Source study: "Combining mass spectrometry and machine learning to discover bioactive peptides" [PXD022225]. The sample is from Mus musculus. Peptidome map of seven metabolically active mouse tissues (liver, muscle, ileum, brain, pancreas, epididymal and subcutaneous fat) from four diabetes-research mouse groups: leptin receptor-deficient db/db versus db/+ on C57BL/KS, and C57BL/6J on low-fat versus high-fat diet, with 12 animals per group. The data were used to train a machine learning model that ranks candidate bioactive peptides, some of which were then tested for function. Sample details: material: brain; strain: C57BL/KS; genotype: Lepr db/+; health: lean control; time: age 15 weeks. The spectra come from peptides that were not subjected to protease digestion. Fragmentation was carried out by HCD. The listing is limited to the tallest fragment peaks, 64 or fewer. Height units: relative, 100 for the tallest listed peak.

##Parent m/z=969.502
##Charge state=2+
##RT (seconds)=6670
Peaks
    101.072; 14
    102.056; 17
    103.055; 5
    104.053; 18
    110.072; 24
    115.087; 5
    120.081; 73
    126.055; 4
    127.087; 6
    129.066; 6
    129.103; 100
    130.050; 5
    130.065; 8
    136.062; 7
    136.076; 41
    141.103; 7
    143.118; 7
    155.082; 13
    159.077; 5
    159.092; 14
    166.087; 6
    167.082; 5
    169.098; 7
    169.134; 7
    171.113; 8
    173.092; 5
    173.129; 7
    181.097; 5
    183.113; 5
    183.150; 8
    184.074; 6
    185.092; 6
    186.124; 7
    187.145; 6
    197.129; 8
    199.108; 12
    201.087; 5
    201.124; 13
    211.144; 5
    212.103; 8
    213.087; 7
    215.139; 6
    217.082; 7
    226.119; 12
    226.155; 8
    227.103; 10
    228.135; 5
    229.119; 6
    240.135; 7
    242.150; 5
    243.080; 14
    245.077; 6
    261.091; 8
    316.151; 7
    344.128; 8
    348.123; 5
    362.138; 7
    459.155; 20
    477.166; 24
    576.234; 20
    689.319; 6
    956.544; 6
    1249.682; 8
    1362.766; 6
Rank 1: [Acetyl]-SMTDVLSAEDIKKAIGAF
ID confidence: good
Mods: acetylation on the N-terminus; Bonds covered: 7 of 17; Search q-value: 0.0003; From protein: Parvalbumin alpha (Pvalb, P32848); Position in protein: 2-19; Species: Mus musculus; Observed mass: 1936.989 Da; Order not shown by the fragments: S7-A17
Assigned peaks: {"102.056": "a1", "104.053": "imm(M)", "120.081": "imm(F)", "130.050": "b1", "166.087": "y1", "242.150": "int AIG", "243.080": "b2-H2O", "261.091": "b2", "316.151": "int TDV", "344.128": "b3-H2O", "348.123": "int MTD", "362.138": "b3", "459.155": "b4-H2O", "477.166": "b4", "576.234": "b5", "689.319": "b6", "1249.682": "y12", "1362.766": "y13"}